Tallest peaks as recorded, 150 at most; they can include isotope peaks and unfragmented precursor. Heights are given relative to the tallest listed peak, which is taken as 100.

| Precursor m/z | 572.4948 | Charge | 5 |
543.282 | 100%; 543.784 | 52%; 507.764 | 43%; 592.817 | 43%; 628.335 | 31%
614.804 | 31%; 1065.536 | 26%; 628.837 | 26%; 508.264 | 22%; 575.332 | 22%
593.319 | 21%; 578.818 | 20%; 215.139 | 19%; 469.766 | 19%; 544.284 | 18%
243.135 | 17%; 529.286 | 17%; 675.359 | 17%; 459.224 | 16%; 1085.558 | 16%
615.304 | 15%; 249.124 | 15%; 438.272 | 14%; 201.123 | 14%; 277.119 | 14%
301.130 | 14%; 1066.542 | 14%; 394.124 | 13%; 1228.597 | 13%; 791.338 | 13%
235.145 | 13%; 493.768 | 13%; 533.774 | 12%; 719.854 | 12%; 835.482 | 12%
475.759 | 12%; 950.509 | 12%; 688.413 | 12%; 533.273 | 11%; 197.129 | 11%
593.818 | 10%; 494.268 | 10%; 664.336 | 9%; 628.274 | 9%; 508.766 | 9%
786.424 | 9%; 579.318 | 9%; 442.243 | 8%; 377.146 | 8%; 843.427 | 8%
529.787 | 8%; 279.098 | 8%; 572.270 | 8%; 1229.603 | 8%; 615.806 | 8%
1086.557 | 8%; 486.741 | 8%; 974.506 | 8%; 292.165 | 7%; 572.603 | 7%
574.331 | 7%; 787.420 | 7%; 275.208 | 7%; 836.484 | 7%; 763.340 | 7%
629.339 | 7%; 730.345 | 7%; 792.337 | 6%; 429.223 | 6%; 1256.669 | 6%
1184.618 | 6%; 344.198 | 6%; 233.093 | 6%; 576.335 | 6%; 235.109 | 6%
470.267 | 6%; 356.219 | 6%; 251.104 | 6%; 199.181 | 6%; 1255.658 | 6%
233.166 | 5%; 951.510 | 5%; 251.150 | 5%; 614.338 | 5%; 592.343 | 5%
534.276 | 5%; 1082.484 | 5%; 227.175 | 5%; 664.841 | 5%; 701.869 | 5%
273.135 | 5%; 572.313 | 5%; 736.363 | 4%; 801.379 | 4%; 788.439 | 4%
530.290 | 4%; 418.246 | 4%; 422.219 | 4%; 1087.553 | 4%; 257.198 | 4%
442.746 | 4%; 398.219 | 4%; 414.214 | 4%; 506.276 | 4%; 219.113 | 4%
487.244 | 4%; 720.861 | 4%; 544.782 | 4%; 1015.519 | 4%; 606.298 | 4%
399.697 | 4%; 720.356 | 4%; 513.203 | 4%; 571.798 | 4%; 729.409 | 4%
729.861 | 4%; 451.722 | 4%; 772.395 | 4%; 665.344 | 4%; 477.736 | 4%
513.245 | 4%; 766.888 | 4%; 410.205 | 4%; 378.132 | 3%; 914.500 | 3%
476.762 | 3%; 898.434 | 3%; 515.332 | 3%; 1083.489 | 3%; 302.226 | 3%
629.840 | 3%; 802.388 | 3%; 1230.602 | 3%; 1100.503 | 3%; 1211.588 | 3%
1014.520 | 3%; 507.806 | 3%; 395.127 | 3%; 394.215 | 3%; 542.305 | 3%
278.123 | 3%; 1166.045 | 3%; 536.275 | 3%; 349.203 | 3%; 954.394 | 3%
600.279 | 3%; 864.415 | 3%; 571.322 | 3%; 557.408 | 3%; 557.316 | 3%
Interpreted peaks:
275.21	y2
438.27	y3
575.33	y4
688.41	y5
835.48	y6
418.25	y6++
950.51	y7
475.76	y7++
1065.54	y8
533.27	y8++
1228.60	y9
614.80	y9++
410.21	y9+++
664.34	y10++
243.14	b2
356.22	b3
592.34	b5
729.41	b6
786.42	b7
442.24	b8++
1014.52	b9
507.76	b9++
1085.56	b10
543.28	b10++
1184.62	b11
592.82	b11++
1255.66	b12
628.34	b12++
701.87	b13++
257.20	y2-H2O
557.32	y4-H2O
719.85	y11-H2O++
574.33	b5-H2O
215.14	a2
219.11	internal AF
249.12	internal FE-CO
251.10	internal YD-CO
251.15	internal LH
273.14	internal HY-CO
277.12	internal FE
279.10	internal YD
292.17	internal YK
301.13	internal HY
378.13	internal DDF
394.12	internal YDD
398.22	internal FLH
414.21	internal LHY
429.22	internal HYK
513.25	internal DFLH
542.31	internal LHYK
278.12	internal FE isotope
395.13	internal YDD isotope
442.75	b8++ isotope
508.26	b9++ isotope
508.77	b9++ 2nd isotope
533.77	y8++ isotope
534.28	y8++ 2nd isotope
543.78	b10++ isotope
544.28	b10++ 2nd isotope
544.78	b10++ 3rd isotope
576.34	y4 isotope
593.32	b11++ isotope
593.82	b11++ 2nd isotope
615.30	y9++ isotope
615.81	y9++ 2nd isotope
628.84	b12++ isotope
629.34	b12++ 2nd isotope
629.84	b12++ 3rd isotope
664.84	y10++ isotope
665.34	y10++ 2nd isotope
720.36	y11-H2O++ isotope
720.86	y11-H2O++ 2nd isotope
787.42	b7 isotope
836.48	y6 isotope
951.51	y7 isotope
1015.52	b9 isotope
1066.54	y8 isotope
1086.56	b10 isotope
1087.55	b10 2nd isotope
1229.60	y9 isotope
1230.60	y9 2nd isotope
1256.67	b12 isotope
Match: LELVHHGPMAVAFEVYDDFLHYKK (prob. 99%)
Mods: none
Elemental formula: C135H196N32O35S
Calculated monoisotopic mass: 2857.4262 Da
Mass error: +4.0 ppm
Bonds covered: 20 of 23
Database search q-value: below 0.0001
Protein match: Dipeptidyl peptidase 1 (CTSC, P53634)
Protein's organism: Homo sapiens
Observed mass: 2857.438 Da
Order not shown by the fragments: L1-E2, V4-H5

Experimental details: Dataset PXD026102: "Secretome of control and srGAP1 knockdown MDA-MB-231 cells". The sample material stems from Homo sapiens. Sample conditions: strain: MDA-MB-231; material: conditioned medium (secretome); health: breast cancer; time: 48 h conditioning. The protease here was trypsin. Instrument for these spectra: Q Exactive HF.